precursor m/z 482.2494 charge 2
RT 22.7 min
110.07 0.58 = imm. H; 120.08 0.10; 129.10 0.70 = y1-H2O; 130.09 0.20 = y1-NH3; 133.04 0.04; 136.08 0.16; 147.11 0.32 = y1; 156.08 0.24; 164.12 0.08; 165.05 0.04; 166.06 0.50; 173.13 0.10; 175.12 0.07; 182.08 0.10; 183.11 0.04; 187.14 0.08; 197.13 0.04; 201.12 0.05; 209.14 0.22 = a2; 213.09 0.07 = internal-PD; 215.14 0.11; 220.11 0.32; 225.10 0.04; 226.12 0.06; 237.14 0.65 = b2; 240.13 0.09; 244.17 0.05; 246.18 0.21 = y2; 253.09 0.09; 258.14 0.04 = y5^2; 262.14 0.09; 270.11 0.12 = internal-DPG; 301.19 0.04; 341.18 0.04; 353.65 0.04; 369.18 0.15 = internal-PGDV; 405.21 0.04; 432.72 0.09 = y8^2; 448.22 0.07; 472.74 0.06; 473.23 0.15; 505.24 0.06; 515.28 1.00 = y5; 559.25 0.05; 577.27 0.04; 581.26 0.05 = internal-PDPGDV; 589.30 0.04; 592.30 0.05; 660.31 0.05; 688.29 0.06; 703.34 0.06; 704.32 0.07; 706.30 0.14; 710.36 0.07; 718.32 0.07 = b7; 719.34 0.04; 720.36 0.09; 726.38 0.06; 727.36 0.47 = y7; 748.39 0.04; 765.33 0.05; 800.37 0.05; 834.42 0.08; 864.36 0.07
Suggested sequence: VHPDPGDVK
Match probability: 0.98
Alternatives: n/a
PTMs: none
Mass error: +2.2 ppm
Explained intensity: 55%
Backbone bonds with an ion: 5 of 8
Organism: Danio rerio
Peptide ends: one end was not made by the enzyme

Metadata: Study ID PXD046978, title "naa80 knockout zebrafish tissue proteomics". Taxon: Danio rerio. Sample conditions: material: gut; genotype: wild type. Digestion of the proteins employed trypsin. Instrument: Orbitrap Exploris 480, HCD.